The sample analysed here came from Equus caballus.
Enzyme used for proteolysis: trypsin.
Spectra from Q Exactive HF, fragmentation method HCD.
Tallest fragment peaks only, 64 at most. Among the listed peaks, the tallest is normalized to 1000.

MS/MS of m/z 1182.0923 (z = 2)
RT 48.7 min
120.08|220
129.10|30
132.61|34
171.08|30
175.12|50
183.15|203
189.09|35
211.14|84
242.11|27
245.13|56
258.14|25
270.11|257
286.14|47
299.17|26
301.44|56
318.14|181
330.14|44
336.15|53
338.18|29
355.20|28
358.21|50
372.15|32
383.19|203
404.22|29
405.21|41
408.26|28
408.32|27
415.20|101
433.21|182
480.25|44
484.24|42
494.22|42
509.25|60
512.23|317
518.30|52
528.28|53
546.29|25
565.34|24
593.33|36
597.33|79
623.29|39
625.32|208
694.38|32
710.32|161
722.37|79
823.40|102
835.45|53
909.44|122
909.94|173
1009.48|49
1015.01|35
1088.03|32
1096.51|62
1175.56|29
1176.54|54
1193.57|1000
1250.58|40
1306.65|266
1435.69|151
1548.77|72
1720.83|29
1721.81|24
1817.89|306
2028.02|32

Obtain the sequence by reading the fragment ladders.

Neutral precursor mass: 2362.170 Da, from m/z 1182.0923 at charge 2+.

y series from the C-terminal end, starting value H2O + H+ (19.018):
y1 175.12: +156.10 = R
y2 338.18: +163.06 = Y
y4 509.25: +171.07 = a gap that could be G + N
y5 623.29: +114.04 = N
y6 710.32: +87.03 = S
y7 823.40: +113.08 = L/I
y8 1009.48: +186.08 = W
y9 1096.51: +87.03 = S
y10 1193.57: +97.06 = P
y11 1306.65: +113.08 = L/I
y12 1435.69: +129.04 = E
y13 1548.77: +113.08 = L/I
y14 1720.83: +172.06 = D(+57.02)
y15 1817.89: +97.06 = P
y17 2028.02: +210.13 = a gap that could be L/I + P
MH+ - last y ion: 335.16 = an unresolved gap

b ladder as read from the N-terminus, with a proton (1.007) as the base:
b2 189.09: +188.08 = a gap that could be S + T
b3 336.15: +147.06 = F
b4 433.21: +97.06 = P
b5 546.29: +113.08 = L/I

So far the sequence reads <188.08>FPLPD(cam)LELPSWLSN<171.07>YR, with masses in place of the unread parts. L stands for leucine or isoleucine, which have the same mass.

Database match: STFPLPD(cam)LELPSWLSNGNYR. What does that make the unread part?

188.08 Da is ST, whose residues add up to 188.080.
171.07 Da is GN, whose residues add up to 171.064.
Whole peptide: calculated 2362.159 Da, measured 2362.170.

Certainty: 90%
Fragment ions: 120.08 (F immonium) | 171.08 (b2-H2O) | 175.12 (y1) | 183.15 (internal-PL-CO) | 189.09 (b2) | 211.14 (internal-PL) | 242.11 (internal-PD(cam)-CO) | 245.13 (internal-FP) | 258.14 (internal-D(cam)L-CO) | 270.11 (internal-PD(cam)) | 286.14 (internal-D(cam)L) | 318.14 (b3-H2O) | 336.15 (b3) | 338.18 (y2) | 358.21 (internal-FPL) | 383.19 (internal-LPD(cam)) | 405.21 (a4) | 415.20 (b4-H2O) | 433.21 (b4) | 480.25 (internal-PLPD(cam)) | 509.25 (y4) | 512.23 (internal-PD(cam)LE) | 518.30 (a5) | 528.28 (b5-H2O) | 546.29 (b5) | 593.33 (internal-PLPD(cam)L) | 623.29 (y5) | 625.32 (internal-PD(cam)LEL) | 710.32 (y6) | 722.37 (internal-PLPD(cam)LE) | 823.40 (y7) | 909.44 (y15++) | 909.94 (y15++ iso1) | 1009.48 (y8) | 1088.03 (y18++) | 1096.51 (y9) | 1175.56 (y10-H2O) | 1176.54 (y10-NH3) | 1193.57 (y10) | 1306.65 (y11) | 1435.69 (y12) | 1548.77 (y13) | 1720.83 (y14) | 1817.89 (y15) | 2028.02 (y17)